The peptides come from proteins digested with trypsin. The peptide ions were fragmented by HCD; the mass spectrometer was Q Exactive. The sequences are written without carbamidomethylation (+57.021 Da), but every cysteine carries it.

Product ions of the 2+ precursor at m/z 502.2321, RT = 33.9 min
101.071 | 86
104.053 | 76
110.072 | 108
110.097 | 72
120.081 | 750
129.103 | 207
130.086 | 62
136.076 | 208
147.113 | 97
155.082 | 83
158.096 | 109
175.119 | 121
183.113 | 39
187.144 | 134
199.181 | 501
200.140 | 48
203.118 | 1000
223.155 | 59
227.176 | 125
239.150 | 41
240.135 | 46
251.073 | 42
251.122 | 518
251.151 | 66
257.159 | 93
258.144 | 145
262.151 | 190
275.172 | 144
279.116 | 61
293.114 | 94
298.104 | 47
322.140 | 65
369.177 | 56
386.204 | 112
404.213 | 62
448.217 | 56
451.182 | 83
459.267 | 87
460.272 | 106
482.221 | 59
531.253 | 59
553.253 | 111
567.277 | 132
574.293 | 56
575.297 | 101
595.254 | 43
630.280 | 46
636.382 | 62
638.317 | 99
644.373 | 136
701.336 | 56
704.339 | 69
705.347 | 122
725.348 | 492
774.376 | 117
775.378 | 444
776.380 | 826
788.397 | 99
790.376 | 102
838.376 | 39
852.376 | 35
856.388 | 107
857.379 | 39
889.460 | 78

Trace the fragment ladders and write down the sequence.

The neutral mass is 1002.450 Da for the 2+ precursor at m/z 502.2321.

y series, C-terminal residue first, counted from water plus a proton (19.018):
y1 147.113: +128.095 = K
y2 275.172: +128.059 = Q
y3 404.213: +129.041 = E
y4 567.277: +163.064 = Y
y5 638.317: +71.040 = A
y6 725.348: +87.031 = S
y7 856.388: +131.040 = M
Spacing between the final y ion and MH+: 147.07 = F

FMSAYEQK, calculated mass 1002.448 Da, is the peptide that was matched.

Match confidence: very high
Assignments:
Imm-Q 101.07
Imm-M 104.05
Imm-F 120.08
y1-18 129.10
y1-17 130.09
Imm-Y 136.08
y1 147.11
a2 251.12
y2-18 257.16
y2-17 258.14
y2 275.17
b2 279.12
internal-SAY 322.14
y3-18 386.20
y3 404.21
internal-SAYE 451.18
y4 567.28
y5 638.32
y6 725.35
y7-18 838.38
y7 856.39